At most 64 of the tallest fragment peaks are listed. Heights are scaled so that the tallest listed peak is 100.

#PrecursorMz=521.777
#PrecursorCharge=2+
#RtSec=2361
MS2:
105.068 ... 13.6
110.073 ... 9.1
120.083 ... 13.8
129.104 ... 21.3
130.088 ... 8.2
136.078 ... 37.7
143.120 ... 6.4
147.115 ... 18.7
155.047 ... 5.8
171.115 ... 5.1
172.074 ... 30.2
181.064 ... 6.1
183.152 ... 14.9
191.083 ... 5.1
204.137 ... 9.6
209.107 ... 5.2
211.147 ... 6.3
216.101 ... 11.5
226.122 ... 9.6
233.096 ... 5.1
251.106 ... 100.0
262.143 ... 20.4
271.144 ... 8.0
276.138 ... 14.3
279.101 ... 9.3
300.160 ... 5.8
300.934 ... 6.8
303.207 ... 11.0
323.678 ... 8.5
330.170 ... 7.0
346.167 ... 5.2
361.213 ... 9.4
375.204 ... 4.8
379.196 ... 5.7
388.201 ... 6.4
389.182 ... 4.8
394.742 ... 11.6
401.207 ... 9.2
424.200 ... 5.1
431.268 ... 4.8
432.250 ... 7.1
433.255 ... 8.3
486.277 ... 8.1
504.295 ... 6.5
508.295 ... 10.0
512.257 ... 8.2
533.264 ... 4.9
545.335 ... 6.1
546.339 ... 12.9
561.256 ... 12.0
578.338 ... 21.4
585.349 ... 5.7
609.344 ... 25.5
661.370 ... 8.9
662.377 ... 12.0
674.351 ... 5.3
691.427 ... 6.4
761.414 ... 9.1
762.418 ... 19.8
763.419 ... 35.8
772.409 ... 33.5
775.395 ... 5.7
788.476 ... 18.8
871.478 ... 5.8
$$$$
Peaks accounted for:
| m/z | ion |
|---|---|
| 136.078 | imm Y |
| 772.409 | y6 |
| 172.074 | b2 |
| 609.344 | y5 |
| 508.295 | y4 |
| 271.144 | b3 |
| 871.478 | y7 |
| 155.047 | b2-NH3 |
Best candidate: GNVYTGLYR (confident)
PTMs: none
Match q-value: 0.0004
Protein: tRNA (Adenosine(37)-N6)-threonylcarbamoyltransferase complex dimerization subunit type 1 TsaB (tsaB, A0AAW9K3N9)
Location: 119-127
Species: Carnobacterium maltaromaticum
Likely co-fragmented peptide: DYTDLAVDK (2+, m/z 520.26): y1 147.115, y2 262.143, b2 279.101, y3 361.213, y4 432.250, y5 545.335, y7 761.414

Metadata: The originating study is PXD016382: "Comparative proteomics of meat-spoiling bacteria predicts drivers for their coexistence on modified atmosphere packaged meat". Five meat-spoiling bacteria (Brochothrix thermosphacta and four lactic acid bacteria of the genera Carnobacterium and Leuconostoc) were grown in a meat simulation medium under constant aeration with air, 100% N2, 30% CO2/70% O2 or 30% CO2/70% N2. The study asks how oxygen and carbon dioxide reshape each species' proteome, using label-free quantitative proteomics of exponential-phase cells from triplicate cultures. Peptides were generated by digestion with trypsin. MS instrument: Q Exactive HF-X | fragmentation: HCD.